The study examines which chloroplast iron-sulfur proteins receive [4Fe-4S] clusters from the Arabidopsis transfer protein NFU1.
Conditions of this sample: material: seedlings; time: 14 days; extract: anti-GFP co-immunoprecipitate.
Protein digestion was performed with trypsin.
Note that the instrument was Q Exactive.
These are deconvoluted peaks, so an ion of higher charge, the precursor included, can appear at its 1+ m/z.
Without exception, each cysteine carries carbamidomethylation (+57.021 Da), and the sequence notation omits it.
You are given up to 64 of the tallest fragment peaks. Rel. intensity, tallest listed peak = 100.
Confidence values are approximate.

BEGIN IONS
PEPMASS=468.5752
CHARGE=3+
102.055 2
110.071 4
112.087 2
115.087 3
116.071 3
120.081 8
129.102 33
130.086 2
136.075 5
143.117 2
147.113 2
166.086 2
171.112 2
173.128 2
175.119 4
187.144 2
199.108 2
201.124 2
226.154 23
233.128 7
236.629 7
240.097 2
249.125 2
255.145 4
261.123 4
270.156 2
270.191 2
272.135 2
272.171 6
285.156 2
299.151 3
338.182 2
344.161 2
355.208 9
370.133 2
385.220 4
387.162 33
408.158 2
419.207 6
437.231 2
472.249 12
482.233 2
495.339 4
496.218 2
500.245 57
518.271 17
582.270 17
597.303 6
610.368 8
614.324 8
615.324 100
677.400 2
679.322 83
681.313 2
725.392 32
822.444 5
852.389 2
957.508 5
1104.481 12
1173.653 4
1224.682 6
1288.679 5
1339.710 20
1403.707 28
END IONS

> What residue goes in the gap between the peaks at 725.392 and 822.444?
The step is 97.052; proline (P) has residue mass 97.053 and matches it.

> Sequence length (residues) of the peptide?
It contains 11 residues.

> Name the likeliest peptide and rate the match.
DDRLPKPYM(ox)PR
Reliability: 99%
Alternatives: nothing close

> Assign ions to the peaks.
112.09 -> immonium R-NH3, 136.08 -> immonium Y, 175.12 -> y_1, 226.15 -> PK internal, 233.13 -> PY-CO internal, 255.15 -> y_2-NH3, 261.12 -> PY internal, 270.19 -> RL internal, 272.14 -> DR internal, 272.17 -> y_2, 299.15 -> b_5 2+, 355.21 -> y_3-CH4SO, 370.13 -> b_3-NH3, 385.22 -> DRL internal, 387.16 -> b_3, 408.16 -> PYM(ox) internal, 419.21 -> y_3, 472.25 -> a_4, 482.23 -> b_4-H2O, 495.34 -> RLPK internal, 500.25 -> b_4, 518.27 -> y_4-CH4SO, 582.27 -> y_4, 597.30 -> b_5, 615.32 -> y_5-CH4SO, 679.32 -> y_5, 725.39 -> b_6, 822.44 -> b_7, 1173.65 -> y_9, 1224.68 -> y_10-CH4SO, 1288.68 -> y_10, 1403.71 -> parent

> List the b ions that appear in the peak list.
b3, b4, b5, b6 and b7.